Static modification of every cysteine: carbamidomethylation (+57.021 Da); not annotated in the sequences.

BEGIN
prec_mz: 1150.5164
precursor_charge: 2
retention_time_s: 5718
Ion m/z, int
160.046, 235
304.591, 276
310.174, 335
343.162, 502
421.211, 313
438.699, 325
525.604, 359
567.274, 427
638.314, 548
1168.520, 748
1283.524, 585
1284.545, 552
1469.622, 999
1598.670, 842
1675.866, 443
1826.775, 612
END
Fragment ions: y2 +YK 310.174 | y4 +QE 567.274 | y5 +A 638.314 | y10 1168.520 | y11 +D 1283.524 | y12 +W 1469.622 | y13 +E 1598.670 | y15 +DL 1826.775 | y3-H2O 421.211 | b4-H2O 343.162
Top candidate: TATSLDLEWDNSEAEAQEYK (probable, 90%)
Formula: C98H146N24O40; Monoisotopic mass: 2299.0128 Da; Backbone bonds with an ion: 8 of 19; Source protein: Tenascin-R (Tnr, Q8BYI9); Location: 606-625; Organism: Mus musculus; Observed mass: 2299.018 Da

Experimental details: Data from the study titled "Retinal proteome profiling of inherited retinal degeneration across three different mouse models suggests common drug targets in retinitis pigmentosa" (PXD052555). Biological source: Mus musculus. The protein sample was treated with trypsin for digestion. Which instrument and fragmentation? Q Exactive and HCD.